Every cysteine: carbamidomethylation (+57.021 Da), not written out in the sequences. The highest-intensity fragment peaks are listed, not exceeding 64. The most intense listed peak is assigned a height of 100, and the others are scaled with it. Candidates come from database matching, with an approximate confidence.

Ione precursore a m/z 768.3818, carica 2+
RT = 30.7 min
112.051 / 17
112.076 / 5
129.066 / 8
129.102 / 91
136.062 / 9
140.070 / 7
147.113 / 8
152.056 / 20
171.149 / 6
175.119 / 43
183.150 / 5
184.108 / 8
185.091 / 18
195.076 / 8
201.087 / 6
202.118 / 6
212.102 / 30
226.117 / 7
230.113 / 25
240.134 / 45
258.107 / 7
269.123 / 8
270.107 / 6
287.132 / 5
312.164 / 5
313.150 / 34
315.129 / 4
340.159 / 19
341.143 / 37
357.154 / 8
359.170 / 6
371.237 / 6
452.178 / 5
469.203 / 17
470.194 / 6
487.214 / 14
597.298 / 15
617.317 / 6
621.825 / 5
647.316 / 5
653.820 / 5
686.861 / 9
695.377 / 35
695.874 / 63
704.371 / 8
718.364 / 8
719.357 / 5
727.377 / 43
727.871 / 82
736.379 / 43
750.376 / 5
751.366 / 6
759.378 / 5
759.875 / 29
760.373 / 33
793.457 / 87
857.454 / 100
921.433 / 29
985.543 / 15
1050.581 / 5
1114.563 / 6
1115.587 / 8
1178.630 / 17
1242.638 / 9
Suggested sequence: QTGAEKPLM(ox)EIM(ox)R [90%]
Calculated monoisotopic mass: 1534.7484 Da; Precursor error: +0.5 ppm; Explained intensity: 39%; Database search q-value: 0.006; Observed mass: 1534.749 Da; Stretches of unproven order: Q1-T2, A4-E5, K6-M12
Ion assignments: y7-CH4SO at 857.45, y1 at 175.12, precursor-CH4SO^2 at 736.38, b4-NH3 at 341.14, precursor-NH3^2 isotope at 760.37, b2-H2O at 212.10, precursor-NH3^2 at 759.88, b2 at 230.11, b4-H2O at 340.16, b5-H2O at 469.20, y8-CH4SO at 985.54, b6-H2O at 597.30, b5 at 487.21, b3-H2O at 269.12, internal-GAE at 258.11, b5-NH3 at 470.19, b3-NH3 at 270.11, y3-CH4SO at 371.24, a2 at 202.12, y11-CH4SO^2 at 621.83, precursor-H2O^2 at 759.38, y11^2 at 653.82, y5-CH4SO at 647.32, b3 at 287.13

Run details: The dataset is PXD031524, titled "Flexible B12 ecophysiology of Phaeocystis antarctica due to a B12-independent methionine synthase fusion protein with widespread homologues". Sample species: Phaeocystis antarctica. Proteins were cut into peptides with trypsin. Instrument used: Q Exactive.